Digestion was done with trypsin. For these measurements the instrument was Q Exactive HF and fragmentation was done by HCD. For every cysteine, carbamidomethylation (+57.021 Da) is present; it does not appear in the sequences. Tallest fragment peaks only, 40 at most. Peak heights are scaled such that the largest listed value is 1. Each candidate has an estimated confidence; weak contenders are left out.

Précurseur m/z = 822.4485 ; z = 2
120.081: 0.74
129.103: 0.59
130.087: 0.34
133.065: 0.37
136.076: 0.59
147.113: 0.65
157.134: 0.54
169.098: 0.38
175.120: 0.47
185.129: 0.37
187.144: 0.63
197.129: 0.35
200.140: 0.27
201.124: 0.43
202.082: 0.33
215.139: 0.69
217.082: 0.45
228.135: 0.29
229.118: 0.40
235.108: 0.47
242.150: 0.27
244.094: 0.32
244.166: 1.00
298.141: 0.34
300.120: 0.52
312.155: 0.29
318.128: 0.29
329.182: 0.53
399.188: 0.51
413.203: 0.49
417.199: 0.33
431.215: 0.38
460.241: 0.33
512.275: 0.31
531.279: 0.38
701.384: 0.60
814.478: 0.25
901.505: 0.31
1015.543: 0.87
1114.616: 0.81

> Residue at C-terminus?
Lysine, K.

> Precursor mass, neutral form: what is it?
1642.882 Da, obtained as 2 × (m/z − 1.00728).

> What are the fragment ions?
mz,ion
147.113,y1
244.166,y2
460.241,y4
531.279,y5
701.384,y7
901.505,y9
1015.543,y10
1114.616,y11
215.139,b2
431.215,b4
129.103,y1-H2O
130.087,y1-NH3
197.129,b2-H2O
312.155,b3-H2O
413.203,b4-H2O
512.275,b5-H2O
187.144,a2
157.134,int LA-CO
185.129,int LA
201.124,int TV
202.082,int NS
217.082,int TD
242.150,int GLA
300.120,int TDT-H2O
318.128,int TDT
329.182,int GLAS
417.199,int TDTV

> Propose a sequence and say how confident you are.
#1 ITDTVVNSIGLASEPK, 99%

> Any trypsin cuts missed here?
Zero missed sites.

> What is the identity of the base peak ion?
The signal at m/z 244.166 is annotated y2: the last 2 residues (PK), charge 1+.

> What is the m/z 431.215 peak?
m/z 431.215 is assigned as b4, that is, the first 4 residues (ITDT), charge 1+.